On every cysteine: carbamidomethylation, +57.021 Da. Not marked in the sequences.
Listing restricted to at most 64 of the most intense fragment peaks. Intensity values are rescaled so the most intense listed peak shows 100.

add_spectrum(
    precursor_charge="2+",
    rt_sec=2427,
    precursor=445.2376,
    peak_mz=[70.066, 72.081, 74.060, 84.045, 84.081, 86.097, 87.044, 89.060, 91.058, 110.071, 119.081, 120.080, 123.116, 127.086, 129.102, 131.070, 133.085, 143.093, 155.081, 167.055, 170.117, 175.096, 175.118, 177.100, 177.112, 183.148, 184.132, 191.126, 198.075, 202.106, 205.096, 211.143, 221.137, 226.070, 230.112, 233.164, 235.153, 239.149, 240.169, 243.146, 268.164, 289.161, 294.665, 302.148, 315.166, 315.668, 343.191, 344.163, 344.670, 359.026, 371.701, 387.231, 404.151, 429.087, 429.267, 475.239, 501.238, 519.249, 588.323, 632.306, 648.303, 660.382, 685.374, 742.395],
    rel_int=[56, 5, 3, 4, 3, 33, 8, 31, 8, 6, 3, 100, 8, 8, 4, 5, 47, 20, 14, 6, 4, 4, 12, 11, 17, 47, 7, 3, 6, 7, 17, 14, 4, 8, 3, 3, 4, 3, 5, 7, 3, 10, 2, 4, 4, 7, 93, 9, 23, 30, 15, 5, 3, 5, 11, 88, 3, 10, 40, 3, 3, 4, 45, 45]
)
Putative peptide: FGPIWNR, 99%
PTMs: none
Calculated monoisotopic mass: 888.4606 Da
Precursor error: +0.0 ppm
Cleavages seen: 6 of 6
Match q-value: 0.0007
Protein: Glucose-6-phosphate 1-dehydrogenase (G6PD, P11413)
Residues: 221-227
Taxon: Homo sapiens
Neutral mass: 888.461 Da
Cleavage: one end was not made by the enzyme
Ion assignments:
  175.118 y1
  289.161 y2
  475.239 y3
  588.323 y4
  294.665 y4^2
  685.374 y5
  343.191 y5^2
  742.395 y6
  371.701 y6^2
  205.096 b2
  302.148 b3
  177.100 a2
  127.086 internal GP-CO
  155.081 internal GP
  183.148 internal PI-CO
  211.143 internal PI
  268.164 internal GPI
  70.066 immonium P
  86.097 immonium L/I
  120.080 immonium F

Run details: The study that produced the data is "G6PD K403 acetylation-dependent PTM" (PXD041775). The sample originates from Homo sapiens. Sample conditions: strain: HEK293T; material: immunoprecipitated Flag-tagged G6PD (gel band); extract: anti-Flag immunoprecipitation, in-gel tryptic digest. Digestion protease: trypsin. The measurements used Q Exactive as the mass spectrometer and HCD for fragmentation.